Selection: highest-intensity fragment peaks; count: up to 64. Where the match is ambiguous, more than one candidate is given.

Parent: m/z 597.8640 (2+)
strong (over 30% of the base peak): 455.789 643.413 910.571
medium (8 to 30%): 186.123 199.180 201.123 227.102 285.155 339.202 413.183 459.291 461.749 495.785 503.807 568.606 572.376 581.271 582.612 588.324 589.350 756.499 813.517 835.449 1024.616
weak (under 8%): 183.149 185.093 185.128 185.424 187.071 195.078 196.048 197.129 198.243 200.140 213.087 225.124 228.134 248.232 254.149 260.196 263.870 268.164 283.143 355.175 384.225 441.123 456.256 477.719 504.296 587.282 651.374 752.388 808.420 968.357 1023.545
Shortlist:
#1 GLNPGLAIAQIK - 99%
PTMs: none
Elemental formula: C54H95N15O15
Calculated monoisotopic mass: 1193.7132 Da
Bonds covered: 8 of 11
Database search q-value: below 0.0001
Source protein: Succinate dehydrogenase [ubiquinone] iron-sulfur subunit, mitochondrial (CTHT_0054850, G0SBU7)
Species: Chaetomium thermophilum
Order not shown by the fragments: G1-L2, A9-Q10, I11-K12
Peak labels:
185.128: int(LA)
200.140: int(LN-CO)
228.134: int(LN)
260.196: y2+
268.164: int(PGL)
285.155: b3+
339.202: int(PGLA)
384.225: int(AIAQ)
455.789: y9++
459.291: y4+
504.296: y10-NH3++
572.376: y5+
589.350: prec-NH3++
643.413: y6+
756.499: y7+
813.517: y8+
910.571: y9+
1024.616: y10+

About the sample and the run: Sample origin: Thermochaetoides thermophila. Sample details: material: purified mitochondrial complex I. Proteolytic enzyme: trypsin. Instrument = Orbitrap Fusion Lumos; fragmentation = HCD.